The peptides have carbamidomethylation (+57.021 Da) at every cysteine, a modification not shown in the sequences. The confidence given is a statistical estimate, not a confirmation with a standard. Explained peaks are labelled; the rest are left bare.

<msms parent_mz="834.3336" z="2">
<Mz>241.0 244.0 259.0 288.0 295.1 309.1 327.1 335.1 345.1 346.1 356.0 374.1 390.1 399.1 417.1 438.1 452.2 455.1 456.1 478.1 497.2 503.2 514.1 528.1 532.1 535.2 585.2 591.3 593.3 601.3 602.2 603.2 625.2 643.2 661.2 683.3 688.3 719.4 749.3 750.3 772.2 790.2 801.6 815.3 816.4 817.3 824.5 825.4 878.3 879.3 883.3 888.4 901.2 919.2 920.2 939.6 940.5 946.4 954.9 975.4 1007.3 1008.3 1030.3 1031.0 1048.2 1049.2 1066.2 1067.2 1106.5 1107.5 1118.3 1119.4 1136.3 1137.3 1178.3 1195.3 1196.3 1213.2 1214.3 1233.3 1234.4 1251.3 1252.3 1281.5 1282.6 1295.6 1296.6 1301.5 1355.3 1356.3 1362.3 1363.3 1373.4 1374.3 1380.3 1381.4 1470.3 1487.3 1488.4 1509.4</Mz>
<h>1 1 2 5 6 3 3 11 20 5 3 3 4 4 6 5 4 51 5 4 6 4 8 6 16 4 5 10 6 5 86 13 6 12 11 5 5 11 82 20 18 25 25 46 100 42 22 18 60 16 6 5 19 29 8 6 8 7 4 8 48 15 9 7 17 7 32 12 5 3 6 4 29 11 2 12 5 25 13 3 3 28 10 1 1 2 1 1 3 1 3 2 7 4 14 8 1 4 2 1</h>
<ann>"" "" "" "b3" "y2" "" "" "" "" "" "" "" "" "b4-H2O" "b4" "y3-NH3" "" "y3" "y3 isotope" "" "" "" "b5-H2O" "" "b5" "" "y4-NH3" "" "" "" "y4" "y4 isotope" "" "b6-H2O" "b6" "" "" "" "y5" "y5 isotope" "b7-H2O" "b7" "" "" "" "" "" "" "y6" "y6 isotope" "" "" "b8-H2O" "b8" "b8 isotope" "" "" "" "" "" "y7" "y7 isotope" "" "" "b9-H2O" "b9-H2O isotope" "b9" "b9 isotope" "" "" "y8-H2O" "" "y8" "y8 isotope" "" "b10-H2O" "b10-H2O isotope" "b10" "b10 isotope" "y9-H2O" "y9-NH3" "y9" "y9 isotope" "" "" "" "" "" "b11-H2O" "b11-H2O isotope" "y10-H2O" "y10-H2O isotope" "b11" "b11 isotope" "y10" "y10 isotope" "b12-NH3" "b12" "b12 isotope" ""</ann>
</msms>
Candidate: TGEEDEEEFFCNR[Label:13C(6)]
Confidence: 0.99
Alternative assignments: none close
Mass error: +0.8 ppm; Matched intensity: 64%

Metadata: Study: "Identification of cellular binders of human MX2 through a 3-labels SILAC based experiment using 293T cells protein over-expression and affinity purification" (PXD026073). organism=Homo sapiens. Sample details: strain: 293T; material: cell lysate; extract: streptavidin affinity purification. The protein sample was treated with trypsin for digestion. Which instrument? LTQ Orbitrap Velos. Low-resolution MS/MS; allow 0.5 m/z on fragment masses.